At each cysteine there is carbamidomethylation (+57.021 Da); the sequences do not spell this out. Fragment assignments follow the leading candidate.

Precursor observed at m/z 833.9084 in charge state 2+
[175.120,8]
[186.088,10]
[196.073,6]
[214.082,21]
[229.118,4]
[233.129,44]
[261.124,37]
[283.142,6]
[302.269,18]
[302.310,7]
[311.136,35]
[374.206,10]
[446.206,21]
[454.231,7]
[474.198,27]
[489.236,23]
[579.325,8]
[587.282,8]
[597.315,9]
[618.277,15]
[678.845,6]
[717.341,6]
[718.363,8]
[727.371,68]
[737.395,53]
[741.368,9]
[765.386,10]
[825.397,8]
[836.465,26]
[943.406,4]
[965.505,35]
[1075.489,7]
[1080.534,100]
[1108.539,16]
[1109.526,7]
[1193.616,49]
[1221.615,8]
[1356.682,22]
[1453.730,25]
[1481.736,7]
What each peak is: 175.120 = y1; 579.325 = y4; 737.395 = y6; 836.465 = y7; 965.505 = y8; 1080.534 = y9; 1193.616 = y10; 597.315 = y10++; 1356.682 = y11; 678.845 = y11++; 1453.730 = y12; 727.371 = y12++; 214.082 = b2; 311.136 = b3; 474.198 = b4; 587.282 = b5; 718.363 = y12-H2O++; 196.073 = b2-H2O; 186.088 = a2; 283.142 = a3; 446.206 = a4; 825.397 = p-NH3++; 229.118 = int ID; 233.129 = int PY-CO; 261.124 = int PY; 374.206 = int PYI; 489.236 = int PYID; 618.277 = int PYIDE
Assignment: (fo)-GQPYIDEVGTFKER
Posterior probability: 85%
Also possible: another sequence or form [15%]
Molecular formula: C74H111N19O25
Precursor mass error: +1.4 ppm
Cleavages seen: 9 of 13
Protein match: Myelin protein P0 (MPZ, P25189)
Location: 85-98
Species: Homo sapiens
Residues the ladder does not order: G1-Q2, G9-T10, F11-E13

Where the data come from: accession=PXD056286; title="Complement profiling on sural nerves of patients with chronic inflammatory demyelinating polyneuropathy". The biological material was derived from Homo sapiens. Experimental condition: material: sural nerve. Cleavage enzyme: trypsin. Acquisition details: instrument Q Exactive HF, fragmentation HCD.